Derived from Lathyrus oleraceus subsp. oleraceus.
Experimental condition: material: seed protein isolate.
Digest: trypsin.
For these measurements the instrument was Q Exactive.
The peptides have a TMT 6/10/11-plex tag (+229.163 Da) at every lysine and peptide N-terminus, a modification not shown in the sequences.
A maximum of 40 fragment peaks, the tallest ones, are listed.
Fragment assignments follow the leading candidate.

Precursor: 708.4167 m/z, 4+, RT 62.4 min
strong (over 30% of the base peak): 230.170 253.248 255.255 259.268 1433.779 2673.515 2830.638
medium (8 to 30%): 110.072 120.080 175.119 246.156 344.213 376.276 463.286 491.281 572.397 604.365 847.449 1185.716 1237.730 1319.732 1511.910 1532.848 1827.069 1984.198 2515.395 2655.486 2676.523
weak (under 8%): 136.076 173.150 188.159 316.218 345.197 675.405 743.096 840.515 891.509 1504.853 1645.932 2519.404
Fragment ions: 376.276 [y(1)+ +K]; 572.397 [y(3)+ +PV]; 1185.716 [y(8)+]; 1511.910 [y(11)+ +NVI]; 1984.198 [y(13)+ +KD]; 743.096 [y(16)+++ +AGD]; 344.213 [b(1)+ +N]; 491.281 [b(2)+ +F]; 604.365 [b(3)+ +L]; 675.405 [b(4)+ +A]; 847.449 [b(6)+ +GD]; 1319.732 [b(8)+ +KD]; 1433.779 [b(9)+ +N]; 1532.848 [b(10)+ +V]; 1645.932 [b(11)+ +I]; 840.515 [y(5)-NH3+]; 316.218 [a(1)+]; 463.286 [a(2)+]; 1504.853 [a(10)+]; 2830.638 [p+]; 120.080 [imm. F]; 230.170 [tag ion]
Possible sequences:
1) NFLAGDKDNVISQIQ(deam)RPVK [high]
2) NFLAGDKDNVISQ(deam)IQRPVK [very low]
Elemental formula: C118[13C]12H215N30[15N]3O36
Matched intensity: 44%
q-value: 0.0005
Measured neutral mass: 2829.638 Da